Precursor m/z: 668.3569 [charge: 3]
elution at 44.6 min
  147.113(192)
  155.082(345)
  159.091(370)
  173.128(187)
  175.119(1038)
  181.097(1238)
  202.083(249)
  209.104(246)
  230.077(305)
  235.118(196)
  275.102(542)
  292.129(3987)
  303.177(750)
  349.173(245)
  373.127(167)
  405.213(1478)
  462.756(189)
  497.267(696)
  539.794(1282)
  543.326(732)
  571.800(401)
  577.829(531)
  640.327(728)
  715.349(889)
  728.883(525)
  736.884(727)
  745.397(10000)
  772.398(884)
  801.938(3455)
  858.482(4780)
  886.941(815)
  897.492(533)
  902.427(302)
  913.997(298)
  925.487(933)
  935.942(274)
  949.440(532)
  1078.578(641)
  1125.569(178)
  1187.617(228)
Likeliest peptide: RGASQASGPLPGPHFPLTGR, highly likely, 90%
Formula: C88H139N29O25 | Mass error: -0.4 ppm | Matched intensity: 15% | Protein match: Thyroid receptor-interacting protein 6 (Trip6, Q9Z1Y4) | Protein positions: 190-209 | Taxon: Mus musculus | Neutral mass: 2002.049 Da
Peak annotations: y(1) = 175.12, b(8)-H2O++ = 349.17, y(8)++ = 462.76, y(10)++ = 539.79, y(5) = 543.33, b(8) = 715.35, a(10) = 897.49, b(10) = 925.49, y(10) = 1078.58

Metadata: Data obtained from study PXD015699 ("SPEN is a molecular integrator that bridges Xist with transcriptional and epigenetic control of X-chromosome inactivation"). Taxon: Mus musculus. Sample details: material: nuclear extract; extract: GFP-trap immunoprecipitate. enzyme=trypsin. Setup: Q Exactive HF-X, HCD.